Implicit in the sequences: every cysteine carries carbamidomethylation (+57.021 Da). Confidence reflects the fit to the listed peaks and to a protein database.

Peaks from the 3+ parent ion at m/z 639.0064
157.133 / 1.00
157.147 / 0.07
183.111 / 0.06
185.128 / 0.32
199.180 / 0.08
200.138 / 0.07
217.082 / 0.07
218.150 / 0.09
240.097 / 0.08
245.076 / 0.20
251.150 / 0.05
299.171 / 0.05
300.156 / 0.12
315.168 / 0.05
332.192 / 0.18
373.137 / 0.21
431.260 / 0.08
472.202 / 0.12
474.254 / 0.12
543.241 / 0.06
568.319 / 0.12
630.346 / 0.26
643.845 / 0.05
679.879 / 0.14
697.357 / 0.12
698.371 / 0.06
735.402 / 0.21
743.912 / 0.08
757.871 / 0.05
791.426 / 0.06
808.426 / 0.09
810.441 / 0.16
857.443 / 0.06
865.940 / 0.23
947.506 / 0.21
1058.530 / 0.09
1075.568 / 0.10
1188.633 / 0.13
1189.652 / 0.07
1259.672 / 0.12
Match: ALDEQVALQHLEHVNAK, probability 99%
Elemental formula: C83H135N25O27
Theoretical neutral mass: 1913.9959 Da
Precursor error: +0.8 ppm
Intensity explained: 88%
Backbone bonds with an ion: 14 of 16
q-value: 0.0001
From protein: Adenosylhomocysteinase (ASPBRDRAFT_523937, A0A1L9UR08)
Residues: 406-422
Species: Aspergillus brasiliensis
Order not shown by the fragments: A1-L2, A16-K17
Marked peaks:
157.133 / 1.00 = a2
157.147 / 0.07 = ?
183.111 / 0.06 = ?
185.128 / 0.32 = b2
199.180 / 0.08 = ?
200.138 / 0.07 = y2-H2O
217.082 / 0.07 = int. DE-CO
218.150 / 0.09 = y2
240.097 / 0.08 = ?
245.076 / 0.20 = int. DE
251.150 / 0.05 = int. HL
299.171 / 0.05 = int. QVA
300.156 / 0.12 = b3
315.168 / 0.05 = y3-NH3
332.192 / 0.18 = y3
373.137 / 0.21 = int. DEQ
431.260 / 0.08 = y4
472.202 / 0.12 = int. DEQV
474.254 / 0.12 = y8++
543.241 / 0.06 = ?
568.319 / 0.12 = y5
630.346 / 0.26 = y11++
643.845 / 0.05 = ?
679.879 / 0.14 = y12++
697.357 / 0.12 = y6
698.371 / 0.06 = ?
735.402 / 0.21 = y13-NH3++
743.912 / 0.08 = y13++
757.871 / 0.05 = ?
791.426 / 0.06 = ?
808.426 / 0.09 = y14++
810.441 / 0.16 = y7
857.443 / 0.06 = y15-NH3++
865.940 / 0.23 = y15++
947.506 / 0.21 = y8
1058.530 / 0.09 = y9-NH3
1075.568 / 0.10 = y9
1188.633 / 0.13 = y10
1189.652 / 0.07 = ?
1259.672 / 0.12 = y11

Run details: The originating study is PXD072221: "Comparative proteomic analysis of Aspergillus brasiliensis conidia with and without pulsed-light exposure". Species of origin: Aspergillus brasiliensis CBS 101740. Shotgun proteomics compared Aspergillus brasiliensis conidia exposed to a high-fluence pulsed-light treatment (xenon lamp) with untreated conidia, to assess molecular alterations such as oxidative damage. Four biological replicates per condition, label-free. Sample conditions: strain: CBS 101740; material: conidia; treatment: untreated control; dose: 0 J/cm2. The peptides come from proteins digested with trypsin. Which instrument? Q Exactive HF.